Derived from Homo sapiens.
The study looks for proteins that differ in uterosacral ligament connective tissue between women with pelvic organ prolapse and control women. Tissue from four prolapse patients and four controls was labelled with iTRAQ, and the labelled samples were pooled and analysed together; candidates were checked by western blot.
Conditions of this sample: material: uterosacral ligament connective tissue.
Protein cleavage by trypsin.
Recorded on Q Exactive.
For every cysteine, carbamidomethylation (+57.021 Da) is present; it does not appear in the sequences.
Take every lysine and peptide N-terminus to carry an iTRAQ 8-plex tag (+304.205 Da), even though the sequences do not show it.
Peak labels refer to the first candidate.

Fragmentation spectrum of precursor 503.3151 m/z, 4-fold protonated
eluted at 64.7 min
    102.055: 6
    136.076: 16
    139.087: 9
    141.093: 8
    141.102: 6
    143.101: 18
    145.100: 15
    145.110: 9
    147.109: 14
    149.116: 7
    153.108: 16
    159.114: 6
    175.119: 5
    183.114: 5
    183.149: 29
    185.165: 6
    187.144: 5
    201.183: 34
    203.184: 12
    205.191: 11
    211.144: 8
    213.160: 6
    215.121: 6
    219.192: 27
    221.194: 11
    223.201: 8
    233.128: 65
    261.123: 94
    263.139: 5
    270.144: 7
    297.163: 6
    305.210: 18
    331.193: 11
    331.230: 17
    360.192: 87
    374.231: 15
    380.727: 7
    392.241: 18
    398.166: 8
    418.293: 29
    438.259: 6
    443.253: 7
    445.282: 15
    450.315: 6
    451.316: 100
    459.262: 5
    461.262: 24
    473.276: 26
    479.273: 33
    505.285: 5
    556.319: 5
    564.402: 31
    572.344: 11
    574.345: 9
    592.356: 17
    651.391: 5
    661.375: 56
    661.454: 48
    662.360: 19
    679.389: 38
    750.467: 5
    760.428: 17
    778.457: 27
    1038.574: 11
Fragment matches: y1 +K = 451.316 | y2 +L = 564.402 | y3 +P = 661.454 | y3++ = 331.230 | b1 +S = 392.241 | b2 +S = 479.273 | b3 +L = 592.356 | b4 +S = 679.389 | b5 +V = 778.457 | b7 +PY = 1038.574 | b2-H2O = 461.262 | b3-H2O = 574.345 | b4-H2O = 661.375 | a4 = 651.391 | a5 = 750.467 | int(VPY) = 360.192 | int(PYVI) = 473.276 | int(PYVIV) = 572.344 | imm Y = 136.076 | cleaved tag = 305.210
Possible sequences:
  SSLSVPYVIVPLK (confidence 0.99)
Molecular formula: C81[13C]14H160N20[15N]2O24; Mass error: -3.6 ppm; Share of listed intensity explained: 49%; Cleavages seen: 9 of 12; Order not fixed by the main ion series: P6-Y7, V8-V10